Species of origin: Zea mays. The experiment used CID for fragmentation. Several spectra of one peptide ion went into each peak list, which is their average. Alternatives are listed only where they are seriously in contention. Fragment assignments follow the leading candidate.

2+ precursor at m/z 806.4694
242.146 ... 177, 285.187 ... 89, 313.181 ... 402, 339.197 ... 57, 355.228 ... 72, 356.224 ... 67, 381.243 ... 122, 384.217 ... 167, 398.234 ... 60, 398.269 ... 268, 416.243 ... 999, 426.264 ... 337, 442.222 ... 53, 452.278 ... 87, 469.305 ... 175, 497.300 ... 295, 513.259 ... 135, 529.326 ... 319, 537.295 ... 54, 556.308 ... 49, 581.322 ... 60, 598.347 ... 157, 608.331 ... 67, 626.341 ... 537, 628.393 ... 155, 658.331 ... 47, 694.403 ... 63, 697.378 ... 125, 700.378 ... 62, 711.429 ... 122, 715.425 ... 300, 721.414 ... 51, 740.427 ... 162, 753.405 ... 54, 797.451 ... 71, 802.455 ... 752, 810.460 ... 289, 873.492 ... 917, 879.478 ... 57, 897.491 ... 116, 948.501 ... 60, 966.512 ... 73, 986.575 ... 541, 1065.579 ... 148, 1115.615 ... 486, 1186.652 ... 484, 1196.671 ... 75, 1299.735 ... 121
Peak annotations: y4 at 416.243, y5 +L at 529.326, y6 +V at 628.393, y7 +S at 715.425, y8 +S at 802.455, y9 +A at 873.492, y10 +L at 986.575, y11 +E at 1115.615, y12 +A at 1186.652, y13 +L at 1299.735, b3 +AGL at 242.146, b4 +A at 313.181, b5 +L at 426.264, b6 +A at 497.300, b7 +E at 626.341, b9 +LA at 810.460, b10 +S at 897.491, b13 +SVL at 1196.671, y4-H2O at 398.234, b7-H2O at 608.331, b8-H2O at 721.414, b10-H2O at 879.478, b11-H2O at 966.512, b12-H2O at 1065.579, a4 at 285.187, a5 at 398.269, a6 at 469.305, a7 at 598.347, prec-H2O++ at 797.451, GLAL internal at 355.228, VLPA internal at 381.243
Proposed peptide: AGLALAELASSVLPATK (99%)